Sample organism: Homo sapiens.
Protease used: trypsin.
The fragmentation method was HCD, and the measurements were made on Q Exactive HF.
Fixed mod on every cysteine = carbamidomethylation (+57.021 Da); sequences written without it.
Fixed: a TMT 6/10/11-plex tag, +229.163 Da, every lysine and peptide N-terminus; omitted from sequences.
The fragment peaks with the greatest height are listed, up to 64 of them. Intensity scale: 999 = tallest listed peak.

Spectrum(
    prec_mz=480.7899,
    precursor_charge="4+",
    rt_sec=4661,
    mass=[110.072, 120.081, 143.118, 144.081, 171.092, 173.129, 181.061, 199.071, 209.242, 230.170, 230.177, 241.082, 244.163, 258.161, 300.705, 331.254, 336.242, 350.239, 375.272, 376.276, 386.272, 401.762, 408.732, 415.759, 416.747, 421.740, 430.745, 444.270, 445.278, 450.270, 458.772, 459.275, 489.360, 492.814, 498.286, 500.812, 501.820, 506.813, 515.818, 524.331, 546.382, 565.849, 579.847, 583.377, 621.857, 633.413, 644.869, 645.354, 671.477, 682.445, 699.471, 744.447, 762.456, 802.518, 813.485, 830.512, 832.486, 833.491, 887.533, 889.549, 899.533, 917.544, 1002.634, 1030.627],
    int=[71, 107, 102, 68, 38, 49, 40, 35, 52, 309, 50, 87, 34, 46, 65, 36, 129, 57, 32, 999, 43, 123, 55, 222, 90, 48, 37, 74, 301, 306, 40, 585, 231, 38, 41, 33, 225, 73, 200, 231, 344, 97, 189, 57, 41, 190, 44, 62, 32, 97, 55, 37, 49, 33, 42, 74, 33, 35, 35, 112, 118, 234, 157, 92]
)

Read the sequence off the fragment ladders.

Charge 4+ and m/z 480.7899 put the neutral mass of the precursor at 1919.130 Da.

y series | from C-terminus | start H2O + H+ (19.018):
y1 376.276: +357.258 = K(+229.16)
y2 489.360: +113.084 = L/I
y3 546.382: +57.022 = G
y4 633.413: +87.031 = S
y5 762.456: +129.043 = E
Spacing between the final y ion and MH+: 1157.68 = an open gap

b series from the N-terminal end, starting value H+ (1.007):
b1 386.272: +385.265 = R with the terminal +229.16
b? 699.471: +313.199 = an open gap
b? 830.512: +131.041 = M
b? 917.544: +87.032 = S
b? 1030.627: +113.083 = L/I

Across the two ladders, b 1030.627 to the complement of y 762.456: 128.06 = Q

What the steps support is R[313.199]MSLQESGLK; they leave the rest open. Leu and Ile weigh the same, so both are written L.

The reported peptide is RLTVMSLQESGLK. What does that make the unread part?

The gap of 313.199 is LTV, calculated 313.200.
Its calculated mass is 1919.128 Da, and the precursor gives 1919.130.

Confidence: 99%
Fragment ions:
376.276  y1
459.275  b6^2+
546.382  y3
230.170  intact tag
450.270  b6-H2O^2+
917.544  b6
489.360  y2
415.759  b5^2+
515.818  b7^2+
633.413  y4
579.847  b8^2+
1002.634  a7
899.533  b6-H2O
889.549  a6
682.445  b4-NH3
1030.627  b7
830.512  b5
506.813  b7-H2O^2+
300.705  b3^2+
583.377  b3-NH3
350.239  b4^2+
699.471  b4
762.456  y5
386.272  b1
813.485  b5-NH3
744.447  y5-H2O
802.518  a5
671.477  a4